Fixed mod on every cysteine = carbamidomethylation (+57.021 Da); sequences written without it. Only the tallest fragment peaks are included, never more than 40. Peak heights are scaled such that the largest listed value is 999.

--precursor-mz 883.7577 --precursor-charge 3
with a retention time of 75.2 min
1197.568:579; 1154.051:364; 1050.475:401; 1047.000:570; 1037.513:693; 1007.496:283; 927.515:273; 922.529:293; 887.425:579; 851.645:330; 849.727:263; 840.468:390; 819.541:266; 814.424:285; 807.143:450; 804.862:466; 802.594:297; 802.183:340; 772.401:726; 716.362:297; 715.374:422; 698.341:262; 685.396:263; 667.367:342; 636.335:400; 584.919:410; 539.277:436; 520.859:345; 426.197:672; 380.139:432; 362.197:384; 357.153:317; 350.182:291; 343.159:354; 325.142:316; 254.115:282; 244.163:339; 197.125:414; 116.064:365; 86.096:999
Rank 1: LTEDILK(carb)ANPSICTYDGPSINER
Probability correct: 0.40
Other possibilities: another sequence or form (confidence 0.60)
Observed mass: 2648.251 Da
Assignments:
* 715.374 = y6+
* 772.401 = y7+ +G
* 887.425 = y8+ +D
* 1050.475 = y9+ +Y
* 804.862 = y14++
* 927.515 = b8+
* 698.341 = y6-NH3+
* 197.125 = b2-H2O+
* 667.367 = b6-H2O+
* 1007.496 = b18-H2O++
* 86.096 = imm. L/I

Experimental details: The biological material was derived from Morus alba. Lyophilized cells washed, phenol protein extraction, methanol/ammonium acetate precipitation, trypsin digestion, C18 cleanup; Agilent 1290 UHPLC with AdvanceBio Peptide mapping column, 3-40% ACN gradient, 6550 iFunnel Q-TOF, Auto MS/MS top 20, label-free. Sample conditions: material: suspension culture cells; extract: total protein, phenol extraction, tryptic digest. Protein digestion was performed with trypsin. Mass spectrometer 6550 iFunnel Q-TOF LC/MS, fragmentation CID.